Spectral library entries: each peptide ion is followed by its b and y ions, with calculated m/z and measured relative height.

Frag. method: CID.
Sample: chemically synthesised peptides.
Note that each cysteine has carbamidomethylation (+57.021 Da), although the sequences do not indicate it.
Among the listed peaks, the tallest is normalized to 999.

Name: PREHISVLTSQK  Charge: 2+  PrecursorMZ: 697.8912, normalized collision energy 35
254.161	89	b2+
275.171	64	y2+
338.205	11	y6++
360.693	28	b6++
362.203	253	y3+
381.721	15	y7++
383.204	70	b3+
410.227	167	b7++
438.263	61	y8++
463.251	350	y4+
466.769	163	b8++
517.293	152	b9++
520.263	189	b4+
560.809	102	b10++
571.314	28	y10++
576.335	609	y5+
624.838	519	b11++
633.347	999	b5+
649.365	206	y11++
675.404	551	y6+
720.379	92	b6+
762.436	415	y7+
819.447	593	b7+
875.520	126	y8+
932.531	847	b8+
1012.579	122	y9+
1033.579	264	b9+
1120.611	126	b10+
1141.621	124	y10+
1248.670	245	b11+

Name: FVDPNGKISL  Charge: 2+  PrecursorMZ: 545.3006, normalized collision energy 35
219.134	671	y2+
247.144	383	b2+
259.171	2	y5++
316.192	9	y6++
332.218	32	y3+
362.171	603	b3+
364.719	91	y7++
422.232	475	y8++
436.237	19	b8++
459.224	10	b4+
460.313	18	y4+
471.766	31	y9++
479.753	167	b9++
517.334	66	y5+
573.267	30	b5+
630.288	25	b6+
631.377	41	y6+
728.430	999	y7+
758.383	80	b7+
843.457	954	y8+
871.467	328	b8+
942.525	19	y9+
958.499	142	b9+

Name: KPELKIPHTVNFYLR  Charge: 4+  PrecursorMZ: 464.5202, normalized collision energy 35
144.605	3	y2++
175.119	41	y1+
199.464	12	b5+++
226.137	79	y3++
226.155	79	b2+
237.158	3	b6+++
269.509	1	b7+++
288.203	616	y2+
298.692	8	b5++
299.671	149	y4++
315.196	15	b8+++
348.878	96	b9+++
350.522	3	y8+++
355.198	272	b3+
355.234	272	b6++
356.692	144	y5++
381.901	299	b10+++
382.873	22	y9+++
403.760	4	b7++
406.227	39	y6++
420.568	334	y10+++
451.266	999	y3+
468.282	20	b4+
472.290	35	b8++
500.961	592	y12+++
522.814	100	b9++
523.293	100	b13+++
525.280	18	y8++
543.975	9	y13+++
572.348	174	b10++
573.806	172	y9++
576.326	302	y14+++
596.377	69	b5+
598.335	261	y4+
629.369	478	b11++
630.348	204	y10++
694.396	379	y11++
702.904	459	b12++
709.461	8	b6+
712.378	454	y5+
750.938	8	y12++
784.435	8	b13++
806.513	1	b7+
811.446	24	y6+
815.459	23	y13++
912.494	7	y7+
1049.553	1	y8+

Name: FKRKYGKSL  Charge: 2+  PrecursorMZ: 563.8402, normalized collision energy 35
219.134	20	y2+
276.171	17	b2+
347.229	15	y3+
390.729	5	b6++
404.250	24	y4+
426.259	6	y7++
432.272	61	b3+
454.777	999	b7++
498.293	195	b8++
560.367	10	b4+
695.409	40	y6+
723.430	50	b5+
780.452	63	b6+
851.510	64	y7+
908.547	48	b7+

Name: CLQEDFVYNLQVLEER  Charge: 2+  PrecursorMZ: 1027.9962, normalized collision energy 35
304.162	48	y2+
402.181	51	b3+
433.204	175	y3+
531.223	46	b4+
546.288	325	y4+
582.306	7	y9++
645.357	291	y5+
646.250	175	b5+
705.375	2	y11++
773.415	372	y6+
793.319	145	b6+
886.499	181	y7+
891.439	120	y14++
892.387	506	b7+
1000.542	535	y8+
1055.450	159	b8+
1163.605	999	y9+
1169.493	71	b9+
1262.674	290	y10+
1282.577	197	b10+
1409.742	133	y11+
1410.636	251	b11+
1509.704	221	b12+
1524.769	120	y12+
1622.788	113	b13+
1653.812	85	y13+
1751.831	60	b14+
1781.870	20	y14+
1880.874	19	b15+

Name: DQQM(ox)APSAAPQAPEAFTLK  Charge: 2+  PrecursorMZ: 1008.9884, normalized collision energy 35
361.245	21	y3+
372.151	7	b3+
508.313	31	y4+
519.187	44	b4+
551.301	2	y10++
579.350	30	y5+
590.224	150	b5+
665.854	3	y13++
687.277	10	b6+
708.393	4	y6+
714.380	13	y14++
749.899	6	y15++
774.309	12	b7+
805.445	321	y7+
823.416	21	y16++
845.346	152	b8+
876.483	83	y8+
887.446	64	y17++
916.383	550	b9+
951.475	19	y18++
1004.541	1	y9+
1013.436	1	b10+
1101.594	999	y10+
1141.494	40	b11+
1172.631	323	y11+
1212.531	203	b12+
1243.668	48	y12+
1309.584	2	b13+
1330.700	21	y13+
1427.753	573	y14+
1438.627	14	b14+
1498.790	70	y15+
1509.664	25	b15+
1645.825	16	y16+
1656.732	33	b16+
1757.780	9	b17+
1773.884	1	y17+
1870.864	15	b18+

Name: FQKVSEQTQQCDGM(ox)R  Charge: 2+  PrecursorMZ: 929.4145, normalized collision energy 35
276.134	143	b2+
322.154	17	y2+
379.176	536	y3+
404.229	152	b3+
424.219	27	b7++
494.203	74	y4+
503.298	716	b4+
570.232	7	y9++
590.330	190	b5+
602.801	6	b10++
654.233	283	y5+
719.372	315	b6+
727.804	12	y12++
782.292	317	y6+
791.851	637	y13++
842.359	13	b14++
847.431	211	b7+
910.351	260	y7+
948.479	137	b8+
1011.398	493	y8+
1076.537	324	b9+
1139.457	322	y9+
1204.596	389	b10+
1268.499	204	y10+
1355.531	999	y11+
1364.626	138	b11+
1454.600	391	y12+
1479.653	645	b12+
1536.675	12	b13+
1582.695	89	y13+
1683.710	49	b14+

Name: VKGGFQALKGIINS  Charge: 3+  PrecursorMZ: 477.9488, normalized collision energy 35
143.100	7	b3++
220.093	112	y2+
228.171	90	b2+
245.145	1	b5++
285.192	4	b3+
309.174	82	b6++
316.192	100	y6++
333.177	68	y3+
342.214	3	b4+
344.692	54	b7++
372.734	13	y7++
401.235	80	b8++
408.253	12	y8++
446.261	10	y4+
465.282	79	b9++
472.282	55	y9++
489.282	12	b5+
493.793	17	b10++
503.282	61	y5+
550.335	468	b11++
574.327	19	y11++
602.838	22	y12++
606.877	999	b12++
617.341	45	b6+
631.377	49	y6+
663.898	922	b13++
666.885	9	y13++
688.378	57	b7+
744.461	24	y7+
801.462	71	b8+
815.499	27	y8+
929.557	4	b9+
986.578	31	b10+
1099.662	4	b11+